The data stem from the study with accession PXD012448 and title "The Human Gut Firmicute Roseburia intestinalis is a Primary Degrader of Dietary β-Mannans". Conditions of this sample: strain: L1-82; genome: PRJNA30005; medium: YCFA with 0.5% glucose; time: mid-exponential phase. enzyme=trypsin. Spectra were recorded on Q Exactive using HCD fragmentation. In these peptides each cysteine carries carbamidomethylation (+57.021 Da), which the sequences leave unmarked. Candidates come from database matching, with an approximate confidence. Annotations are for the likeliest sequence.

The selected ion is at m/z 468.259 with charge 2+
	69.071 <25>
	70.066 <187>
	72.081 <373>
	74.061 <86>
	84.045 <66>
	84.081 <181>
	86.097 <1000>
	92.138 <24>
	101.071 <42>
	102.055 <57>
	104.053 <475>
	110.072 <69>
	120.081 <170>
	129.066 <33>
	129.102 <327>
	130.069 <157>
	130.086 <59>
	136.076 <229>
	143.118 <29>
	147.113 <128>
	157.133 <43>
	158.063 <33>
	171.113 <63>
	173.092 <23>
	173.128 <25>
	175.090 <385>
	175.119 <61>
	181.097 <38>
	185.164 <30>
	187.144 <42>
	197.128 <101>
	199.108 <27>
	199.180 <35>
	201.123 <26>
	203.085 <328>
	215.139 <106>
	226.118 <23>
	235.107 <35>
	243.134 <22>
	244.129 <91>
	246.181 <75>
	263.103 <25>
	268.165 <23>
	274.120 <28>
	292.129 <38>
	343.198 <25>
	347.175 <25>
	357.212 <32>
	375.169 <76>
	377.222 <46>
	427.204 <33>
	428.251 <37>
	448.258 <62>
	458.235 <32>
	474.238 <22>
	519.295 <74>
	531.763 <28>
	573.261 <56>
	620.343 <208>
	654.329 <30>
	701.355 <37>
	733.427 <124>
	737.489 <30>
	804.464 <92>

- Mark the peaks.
  72.081	imm(V)
74.061	imm(T)
84.081	imm(K-NH3)
86.097	imm(L/I)
104.053	imm(M)
129.102	y1-H2O+
130.086	y1-NH3+
147.113	y1+
173.092	internal TA
175.090	a2+
187.144	internal IT-CO
197.128	internal IT-H2O
203.085	b2+
215.139	internal IT
226.118	internal TAA-H2O
244.129	internal TAA
246.181	y2+
274.120	internal AAM
357.212	internal AITA
375.169	internal TAAM
377.222	y3+
448.258	y4+
519.295	y5+
620.343	y6+
733.427	y7+
804.464	y8+

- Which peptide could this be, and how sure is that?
  MAITAAMVK (prob. 99%)

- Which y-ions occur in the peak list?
  y1, y2, y3, y4, y5, y6, y7 and y8.

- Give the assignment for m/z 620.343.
  m/z 620.343 = y6+; the last 6 residues (TAAMVK), charge 1+.